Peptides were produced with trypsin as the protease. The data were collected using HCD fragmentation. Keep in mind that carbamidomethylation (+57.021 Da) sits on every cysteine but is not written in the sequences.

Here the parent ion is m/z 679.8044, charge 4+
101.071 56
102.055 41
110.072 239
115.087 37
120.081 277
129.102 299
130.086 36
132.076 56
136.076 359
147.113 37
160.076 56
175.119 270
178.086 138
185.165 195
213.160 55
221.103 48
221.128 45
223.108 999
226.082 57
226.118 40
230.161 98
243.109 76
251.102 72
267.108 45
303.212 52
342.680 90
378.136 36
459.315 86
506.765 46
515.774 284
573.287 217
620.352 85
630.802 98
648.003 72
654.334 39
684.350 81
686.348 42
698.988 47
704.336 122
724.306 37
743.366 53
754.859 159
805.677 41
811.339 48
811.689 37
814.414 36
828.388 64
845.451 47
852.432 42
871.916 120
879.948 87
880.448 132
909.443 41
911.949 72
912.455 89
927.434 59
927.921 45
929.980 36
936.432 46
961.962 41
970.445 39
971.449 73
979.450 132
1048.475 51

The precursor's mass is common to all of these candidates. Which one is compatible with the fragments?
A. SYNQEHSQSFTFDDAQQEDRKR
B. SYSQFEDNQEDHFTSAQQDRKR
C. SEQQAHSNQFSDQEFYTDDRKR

Option A, SYNQEHSQSFTFDDAQQEDRKR. Looking at matched b and y ions, we get 14 for A, 5 for B and 4 for C.

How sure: 0.99
Peak identities: imm Q at 101.071, imm E at 102.055, imm H at 110.072, imm F at 120.081, imm Y at 136.076, y1 at 175.119, a2 at 223.108, y3^2 at 230.161, internal NQ at 243.109, b2 at 251.102, internal EH at 267.108, y2 at 303.212, y3 at 459.315, y8-H2O^2 at 506.765, y8^2 at 515.774, y9^2 at 573.287, y10^2 at 630.802, y17^3 at 698.988, y11^2 at 704.336, y12^2 at 754.859, y6-NH3 at 814.414, y13^2 at 828.388, y14^2 at 871.916, y15-NH3^2 at 927.434, y16-H2O^2 at 970.445, y16^2 at 979.450